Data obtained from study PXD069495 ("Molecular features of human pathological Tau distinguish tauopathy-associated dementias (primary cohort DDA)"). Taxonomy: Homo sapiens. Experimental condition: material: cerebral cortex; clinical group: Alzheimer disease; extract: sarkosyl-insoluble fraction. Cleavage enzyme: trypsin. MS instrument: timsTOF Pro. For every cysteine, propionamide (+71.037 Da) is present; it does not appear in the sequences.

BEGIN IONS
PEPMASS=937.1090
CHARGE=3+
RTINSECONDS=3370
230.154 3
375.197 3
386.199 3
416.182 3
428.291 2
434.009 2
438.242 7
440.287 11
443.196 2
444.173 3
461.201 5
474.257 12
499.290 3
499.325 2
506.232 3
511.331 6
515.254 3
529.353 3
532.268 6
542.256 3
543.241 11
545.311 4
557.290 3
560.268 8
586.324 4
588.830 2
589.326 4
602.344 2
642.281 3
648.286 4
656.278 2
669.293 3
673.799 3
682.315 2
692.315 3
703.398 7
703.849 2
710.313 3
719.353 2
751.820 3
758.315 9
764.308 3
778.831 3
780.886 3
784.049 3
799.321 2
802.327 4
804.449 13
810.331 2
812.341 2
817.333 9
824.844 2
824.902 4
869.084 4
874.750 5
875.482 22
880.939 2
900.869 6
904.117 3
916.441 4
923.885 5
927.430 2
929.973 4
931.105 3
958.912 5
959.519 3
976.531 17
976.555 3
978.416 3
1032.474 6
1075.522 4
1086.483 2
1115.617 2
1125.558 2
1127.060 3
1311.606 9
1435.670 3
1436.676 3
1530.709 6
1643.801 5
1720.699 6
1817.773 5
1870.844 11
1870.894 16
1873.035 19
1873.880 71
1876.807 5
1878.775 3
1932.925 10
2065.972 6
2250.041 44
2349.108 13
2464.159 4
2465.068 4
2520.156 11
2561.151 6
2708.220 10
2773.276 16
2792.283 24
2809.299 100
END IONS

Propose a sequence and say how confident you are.
TSTGNVWMTHEEMESLTATTKPETK [99%]

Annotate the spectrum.
y4 474.257; y5 602.344; y6 703.398; y7 804.449; y8 875.482; y8 2+ 438.242; y9 976.531; y10 2+ 545.311; y11 2+ 588.830; y16 2+ 916.441; y17 1932.925; y18 2+ 1032.474; y19 2250.041; y20 2349.108; y22 2520.156; y24 2708.220; b5 461.201; b6 560.268; b9 978.416; b14 2+ 817.333; b15 1720.699; y2-H2O 230.154; y9-NH3 959.519; b5-H2O 443.196; b5-NH3 444.173; b6-H2O 542.256; b6-NH3 543.241; b17-H2O 2+ 958.912; a6 532.268; p-H2O 3+ 931.105; p 2809.299